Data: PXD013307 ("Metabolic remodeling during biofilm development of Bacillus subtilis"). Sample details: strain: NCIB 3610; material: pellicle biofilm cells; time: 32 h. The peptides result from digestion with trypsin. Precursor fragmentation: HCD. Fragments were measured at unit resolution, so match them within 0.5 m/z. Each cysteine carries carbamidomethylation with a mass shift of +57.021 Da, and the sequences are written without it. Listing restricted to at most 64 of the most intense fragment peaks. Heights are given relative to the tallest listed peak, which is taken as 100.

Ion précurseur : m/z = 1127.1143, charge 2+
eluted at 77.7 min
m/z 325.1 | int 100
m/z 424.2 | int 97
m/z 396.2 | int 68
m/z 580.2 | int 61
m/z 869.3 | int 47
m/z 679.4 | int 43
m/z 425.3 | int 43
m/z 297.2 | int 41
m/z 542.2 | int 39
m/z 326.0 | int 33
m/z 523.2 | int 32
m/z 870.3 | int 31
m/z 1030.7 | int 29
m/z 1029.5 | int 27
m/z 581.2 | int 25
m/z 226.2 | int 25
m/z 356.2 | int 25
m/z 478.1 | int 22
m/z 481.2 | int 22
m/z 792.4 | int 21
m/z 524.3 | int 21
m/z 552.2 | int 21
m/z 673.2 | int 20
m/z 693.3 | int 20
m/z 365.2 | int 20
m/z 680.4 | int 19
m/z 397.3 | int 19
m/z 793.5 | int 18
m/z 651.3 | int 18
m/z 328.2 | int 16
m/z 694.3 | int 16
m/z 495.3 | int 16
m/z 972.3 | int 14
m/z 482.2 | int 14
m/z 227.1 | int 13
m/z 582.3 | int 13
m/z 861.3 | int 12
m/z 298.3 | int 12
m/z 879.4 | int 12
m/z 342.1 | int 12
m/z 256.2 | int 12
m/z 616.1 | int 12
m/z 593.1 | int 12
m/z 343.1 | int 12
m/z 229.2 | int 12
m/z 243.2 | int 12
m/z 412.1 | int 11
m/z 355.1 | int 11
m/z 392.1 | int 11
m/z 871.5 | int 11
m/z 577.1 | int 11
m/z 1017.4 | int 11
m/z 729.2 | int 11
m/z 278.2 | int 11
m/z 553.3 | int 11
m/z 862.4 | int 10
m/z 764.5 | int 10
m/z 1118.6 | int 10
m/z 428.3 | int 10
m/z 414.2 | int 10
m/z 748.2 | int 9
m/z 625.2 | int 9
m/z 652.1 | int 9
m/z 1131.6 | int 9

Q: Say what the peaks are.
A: y3 +SMK at 365.2, y4 +L at 478.1, y5 +F at 625.2, y7 +PF at 869.3, b4 at 325.1, b5 +V at 424.2, b6 +V at 523.2, b7 +G at 580.2, b8 +V at 679.4, b9 +I at 792.4, b10 +S at 879.4, a5 at 396.2, a6 at 495.3, a7 at 552.2, a8 at 651.3, b7+i at 581.2, b8+i at 680.4, y7+i at 870.3

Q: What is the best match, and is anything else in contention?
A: VPAGVVGVISPFNFPFFLSMK (firm)

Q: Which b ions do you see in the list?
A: b4, b5, b6, b7, b8, b9 and b10.